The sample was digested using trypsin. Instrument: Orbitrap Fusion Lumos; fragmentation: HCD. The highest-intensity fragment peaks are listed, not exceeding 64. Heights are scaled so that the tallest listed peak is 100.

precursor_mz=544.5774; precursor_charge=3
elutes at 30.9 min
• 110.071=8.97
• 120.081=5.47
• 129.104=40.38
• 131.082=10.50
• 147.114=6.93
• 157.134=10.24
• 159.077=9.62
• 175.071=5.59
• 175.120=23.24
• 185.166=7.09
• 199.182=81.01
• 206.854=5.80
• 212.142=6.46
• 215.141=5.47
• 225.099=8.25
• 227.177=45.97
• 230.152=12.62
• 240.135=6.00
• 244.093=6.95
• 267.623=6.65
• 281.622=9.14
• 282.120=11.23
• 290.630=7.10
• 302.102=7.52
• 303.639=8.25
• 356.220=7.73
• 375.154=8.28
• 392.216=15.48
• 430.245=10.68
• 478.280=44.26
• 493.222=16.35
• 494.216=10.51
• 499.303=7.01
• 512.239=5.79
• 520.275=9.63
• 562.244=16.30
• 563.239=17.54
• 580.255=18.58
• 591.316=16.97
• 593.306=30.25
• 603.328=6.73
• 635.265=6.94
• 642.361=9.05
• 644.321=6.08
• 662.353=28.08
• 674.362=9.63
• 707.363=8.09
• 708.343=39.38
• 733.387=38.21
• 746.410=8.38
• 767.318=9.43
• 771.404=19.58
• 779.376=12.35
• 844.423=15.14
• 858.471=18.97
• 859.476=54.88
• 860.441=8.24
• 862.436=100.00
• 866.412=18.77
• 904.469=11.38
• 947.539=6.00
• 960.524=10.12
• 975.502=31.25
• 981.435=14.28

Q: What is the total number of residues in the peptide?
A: The peptide has 16 residues.

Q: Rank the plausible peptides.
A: HSGPNSADSAN[Deamidated]DGFVR - high, 99%

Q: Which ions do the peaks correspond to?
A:
ion	m/z
imm H	110.071
imm F	120.081
y1	175.120
b2	225.099
b6-18(2+)	281.622
b3	282.120
b6(2+)	290.630
internal-AN[Deamidated]D	302.102
b8-17(2+)	375.154
y4	478.280
b5	493.222
b6-18	562.244
b6	580.255
y5	593.306
y6	708.343
y7	779.376
y8	866.412
y9	981.435

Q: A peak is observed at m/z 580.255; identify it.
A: The peak at m/z 580.255 is assigned to b6, which represents the first 6 residues (HSGPNS), charge 1+.

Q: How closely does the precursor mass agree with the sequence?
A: Taking 544.5730 as the calculated m/z, the error equals +8.1 ppm.

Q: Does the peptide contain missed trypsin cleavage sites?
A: None.